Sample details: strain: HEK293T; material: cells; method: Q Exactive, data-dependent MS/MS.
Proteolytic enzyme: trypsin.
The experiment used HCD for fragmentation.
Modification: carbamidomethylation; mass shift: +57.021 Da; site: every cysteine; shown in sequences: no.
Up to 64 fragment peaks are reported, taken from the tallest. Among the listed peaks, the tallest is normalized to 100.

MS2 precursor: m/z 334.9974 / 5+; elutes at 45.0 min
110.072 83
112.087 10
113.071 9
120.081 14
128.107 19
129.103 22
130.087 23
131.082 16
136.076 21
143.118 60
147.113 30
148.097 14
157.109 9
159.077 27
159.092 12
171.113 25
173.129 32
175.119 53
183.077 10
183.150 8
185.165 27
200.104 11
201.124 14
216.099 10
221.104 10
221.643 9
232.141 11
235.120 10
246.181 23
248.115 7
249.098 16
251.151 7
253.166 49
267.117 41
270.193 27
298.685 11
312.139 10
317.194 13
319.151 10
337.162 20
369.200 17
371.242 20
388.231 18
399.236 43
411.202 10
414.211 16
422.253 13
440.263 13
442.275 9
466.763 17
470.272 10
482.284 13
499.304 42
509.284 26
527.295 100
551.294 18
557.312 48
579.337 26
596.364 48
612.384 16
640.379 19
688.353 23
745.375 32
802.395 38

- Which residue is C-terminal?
  Arginine, i.e. R.

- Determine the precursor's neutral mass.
  1669.951 Da, the result of (m/z minus 1.00728) times 5.

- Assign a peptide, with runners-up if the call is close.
  LREAGLVAQHPPARR (very high)

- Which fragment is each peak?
  imm(H) 110.07, imm(R-NH3) 112.09, y1-H2O 157.11, y1 175.12, b2-NH3 253.17, b2 270.19, y5²⁺ 298.69, int. AQH 337.16, a3 371.24, b3 399.24, int. REAG 414.21, int. PPAR 422.25, a4 442.28, y8²⁺ 466.76, b4 470.27, y4-NH3 482.28, b5-H2O 509.28, b5 527.30, y5-NH3 579.34, y5 596.36, a6 612.38, b6 640.38

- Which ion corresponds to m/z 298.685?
  m/z 298.685 is labelled y5²⁺, which refers to the last 5 residues (PPARR), charge 2+.

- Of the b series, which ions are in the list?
  b2, b3, b4, b5 and b6.

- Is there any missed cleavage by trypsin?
  missed=2; after R2 and R14.